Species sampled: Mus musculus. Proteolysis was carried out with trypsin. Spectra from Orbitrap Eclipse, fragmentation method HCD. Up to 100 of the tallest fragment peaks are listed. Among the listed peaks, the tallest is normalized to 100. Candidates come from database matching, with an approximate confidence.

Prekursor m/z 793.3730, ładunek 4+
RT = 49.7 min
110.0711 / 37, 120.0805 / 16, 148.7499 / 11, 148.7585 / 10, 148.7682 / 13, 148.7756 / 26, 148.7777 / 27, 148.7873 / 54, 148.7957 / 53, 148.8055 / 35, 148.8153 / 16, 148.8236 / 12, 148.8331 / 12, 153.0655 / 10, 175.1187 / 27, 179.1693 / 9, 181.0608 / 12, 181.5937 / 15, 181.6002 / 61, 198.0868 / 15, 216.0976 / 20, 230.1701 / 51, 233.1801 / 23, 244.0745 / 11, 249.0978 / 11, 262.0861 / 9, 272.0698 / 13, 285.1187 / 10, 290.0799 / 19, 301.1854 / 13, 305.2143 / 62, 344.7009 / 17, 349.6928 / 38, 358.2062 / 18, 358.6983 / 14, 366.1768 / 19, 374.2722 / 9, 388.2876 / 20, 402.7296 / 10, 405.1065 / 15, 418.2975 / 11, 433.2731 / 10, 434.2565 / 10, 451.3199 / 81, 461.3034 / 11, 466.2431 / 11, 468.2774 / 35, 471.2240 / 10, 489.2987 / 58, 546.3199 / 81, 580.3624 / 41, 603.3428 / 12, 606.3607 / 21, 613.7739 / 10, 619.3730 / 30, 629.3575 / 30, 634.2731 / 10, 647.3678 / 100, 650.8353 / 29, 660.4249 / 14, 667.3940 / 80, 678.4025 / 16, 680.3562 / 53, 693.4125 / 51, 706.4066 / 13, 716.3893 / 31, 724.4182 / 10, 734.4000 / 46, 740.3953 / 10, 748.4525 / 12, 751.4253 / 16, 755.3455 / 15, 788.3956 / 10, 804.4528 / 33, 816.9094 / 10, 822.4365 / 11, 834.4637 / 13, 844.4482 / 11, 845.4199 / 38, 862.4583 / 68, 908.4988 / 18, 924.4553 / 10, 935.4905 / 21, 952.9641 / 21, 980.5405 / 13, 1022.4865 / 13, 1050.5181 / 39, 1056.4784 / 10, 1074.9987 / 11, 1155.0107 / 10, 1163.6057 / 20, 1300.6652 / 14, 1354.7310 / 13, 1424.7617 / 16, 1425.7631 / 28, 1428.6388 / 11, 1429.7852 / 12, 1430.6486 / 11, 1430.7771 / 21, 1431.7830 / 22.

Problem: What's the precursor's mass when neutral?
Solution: Take the m/z, subtract 1.00728, multiply what remains by 4, and you get 3169.463 Da.

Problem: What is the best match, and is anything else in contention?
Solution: [+304.2071]-PSGTSQC[+57.0215]EDGSAGGFQHLDMHSEK[+304.2071]
Match probability: 99%

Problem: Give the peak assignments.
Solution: 451.3199 is y1 | 580.3624 is y2 | 667.3940 is y3 | 804.4528 is y4 | 402.7296 is y4²⁺ | 935.4905 is y5 | 1050.5181 is y6 | 1163.6057 is y7 | 1300.6652 is y8 | 650.8353 is y8²⁺ | 788.3956 is y10²⁺ | 816.9094 is y11²⁺ | 845.4199 is y12²⁺ | 924.4553 is y14²⁺ | 952.9641 is y15²⁺ | 1074.9987 is y17²⁺ | 1155.0107 is y18²⁺ | 489.2987 is b2 | 546.3199 is b3 | 647.3678 is b4 | 734.4000 is b5 | 862.4583 is b6 | 1022.4865 is b7 | 629.3575 is b4-H2O | 716.3893 is b5-H2O | 844.4482 is b6-H2O | 374.2722 is a1 | 461.3034 is a2 | 619.3730 is a4 | 706.4066 is a5 | 834.4637 is a6 | 198.0868 is internal SQ-H2O | 216.0976 is internal SQ | 262.0861 is internal C[+57.0215]E-CO | 272.0698 is internal C[+57.0215]E-H2O | 290.0799 is internal C[+57.0215]E | 366.1768 is internal HLD | 405.1065 is internal C[+57.0215]ED | 110.0711 is immonium H | 120.0805 is immonium F | 305.2143 is cleaved tag